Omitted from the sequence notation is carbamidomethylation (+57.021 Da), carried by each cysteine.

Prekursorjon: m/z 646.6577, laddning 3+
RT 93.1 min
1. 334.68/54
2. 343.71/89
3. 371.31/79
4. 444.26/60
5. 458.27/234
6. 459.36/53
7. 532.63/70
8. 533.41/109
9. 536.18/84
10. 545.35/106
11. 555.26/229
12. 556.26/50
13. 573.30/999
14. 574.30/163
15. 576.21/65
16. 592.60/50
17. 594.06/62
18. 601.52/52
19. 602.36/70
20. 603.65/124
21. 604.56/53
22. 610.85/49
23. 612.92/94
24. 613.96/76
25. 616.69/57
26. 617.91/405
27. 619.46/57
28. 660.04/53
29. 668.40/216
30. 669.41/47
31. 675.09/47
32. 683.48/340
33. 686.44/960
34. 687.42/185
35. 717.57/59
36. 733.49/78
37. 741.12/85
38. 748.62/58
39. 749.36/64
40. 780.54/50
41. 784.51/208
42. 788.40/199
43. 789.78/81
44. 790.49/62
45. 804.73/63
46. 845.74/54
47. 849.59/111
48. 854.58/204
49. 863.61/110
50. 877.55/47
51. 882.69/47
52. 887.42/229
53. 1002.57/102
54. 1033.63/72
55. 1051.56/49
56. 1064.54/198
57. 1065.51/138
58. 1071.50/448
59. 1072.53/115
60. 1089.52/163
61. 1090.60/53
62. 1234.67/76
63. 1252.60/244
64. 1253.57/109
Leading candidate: VLELM(+15.99)DAVDSYIDSPVR (prob. 99%)
Calculated mass: 1936.9452 Da; Error: +3.1 ppm; Intensity explained: 75%; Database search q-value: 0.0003; Source protein: Elongation factor Tu (tuf, Q600B6); Order not shown by the fragments: V1-L2, E3-M5, D6-A7, P15-R17
Assigned peaks:
343.71 y6^2
371.31 y3
444.26 b8^2
458.27 y4
459.36 y4 isotope
536.18 b10-H2O^2
545.35 b10^2
555.26 y5-H2O
573.30 y5
574.30 y5 isotope
602.36 b5
617.91 b11-H2O^2
668.40 y6-H2O
683.48 b12^2
686.44 y6
687.42 y6 isotope
741.12 b13^2
784.51 b14^2
788.40 b7
849.59 y7
854.58 y15-H2O^2
863.61 y15^2
887.42 b8
1002.57 b9
1051.56 y9
1071.50 b10-H2O
1072.53 b10-H2O isotope
1089.52 b10
1090.60 b10 isotope
1234.67 b11-H2O
1252.60 b11
1253.57 b11 isotope

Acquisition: Species listed for the study: Mesomycoplasma hyopneumoniae 232 and Mycoplasma feriruminatoris. Digestion of the proteins employed trypsin. Recorded with CID fragmentation (instrument: LTQ Orbitrap Velos). MS2 resolution: low (0.5 m/z tolerance).